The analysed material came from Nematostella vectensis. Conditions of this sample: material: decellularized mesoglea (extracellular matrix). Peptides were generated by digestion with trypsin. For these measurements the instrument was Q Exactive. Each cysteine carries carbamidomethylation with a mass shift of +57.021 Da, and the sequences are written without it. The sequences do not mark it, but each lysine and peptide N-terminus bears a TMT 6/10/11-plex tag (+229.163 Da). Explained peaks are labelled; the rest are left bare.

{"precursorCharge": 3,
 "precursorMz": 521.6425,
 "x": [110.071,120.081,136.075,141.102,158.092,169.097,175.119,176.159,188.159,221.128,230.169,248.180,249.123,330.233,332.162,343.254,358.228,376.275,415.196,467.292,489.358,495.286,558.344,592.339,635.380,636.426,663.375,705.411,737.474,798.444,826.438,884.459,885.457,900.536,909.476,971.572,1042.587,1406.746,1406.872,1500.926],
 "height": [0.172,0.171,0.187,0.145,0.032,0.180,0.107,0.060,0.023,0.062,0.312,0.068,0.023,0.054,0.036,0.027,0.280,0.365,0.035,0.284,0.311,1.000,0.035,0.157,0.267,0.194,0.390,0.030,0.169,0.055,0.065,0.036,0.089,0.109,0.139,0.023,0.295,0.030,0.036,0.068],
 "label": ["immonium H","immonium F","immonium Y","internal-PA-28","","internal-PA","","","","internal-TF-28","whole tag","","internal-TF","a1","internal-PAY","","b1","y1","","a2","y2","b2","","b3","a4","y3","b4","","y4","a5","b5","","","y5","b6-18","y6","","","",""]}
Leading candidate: QHPAYTFLK
Est. probability: 99%
Other candidates: none
Molecular formula: C69[13C]8H117N15[15N]2O17
Monoisotopic mass: 1561.9022 Da
Explained intensity: 84%
Bonds covered: 8 of 8
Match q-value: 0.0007
From protein: Glutathione peroxidase (NEMVEDRAFT_v1g81508, A7RGZ3)
Protein positions: 78-86
Organism: Nematostella vectensis
Measured neutral mass: 1561.906 Da
Order taken from the database: none